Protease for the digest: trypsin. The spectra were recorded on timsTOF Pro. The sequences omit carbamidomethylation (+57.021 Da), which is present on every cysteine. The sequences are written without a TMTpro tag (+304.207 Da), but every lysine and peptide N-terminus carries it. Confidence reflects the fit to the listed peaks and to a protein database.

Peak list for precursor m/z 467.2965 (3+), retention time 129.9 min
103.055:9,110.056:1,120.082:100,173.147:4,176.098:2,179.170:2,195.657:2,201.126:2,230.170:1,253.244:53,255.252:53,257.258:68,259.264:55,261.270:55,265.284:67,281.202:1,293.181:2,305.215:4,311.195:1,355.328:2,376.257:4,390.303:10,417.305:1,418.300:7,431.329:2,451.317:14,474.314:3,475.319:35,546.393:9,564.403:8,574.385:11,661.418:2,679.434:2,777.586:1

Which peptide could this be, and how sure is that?
IGVFDLK [confident]

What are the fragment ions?
120.082 = imm. F | 305.215 = intact tag | 390.303 = a1 | 418.300 = b1 | 451.317 = y1 | 475.319 = b2 | 546.393 = a3 | 564.403 = y2 | 574.385 = b3 | 661.418 = y3-H2O | 679.434 = y3

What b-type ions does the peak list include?
b1, b2 and b3.

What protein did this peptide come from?
Delta(14)-sterol reductase LBR (Lbr, G3GRA0), residues 382 to 388.

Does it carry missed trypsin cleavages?
None present.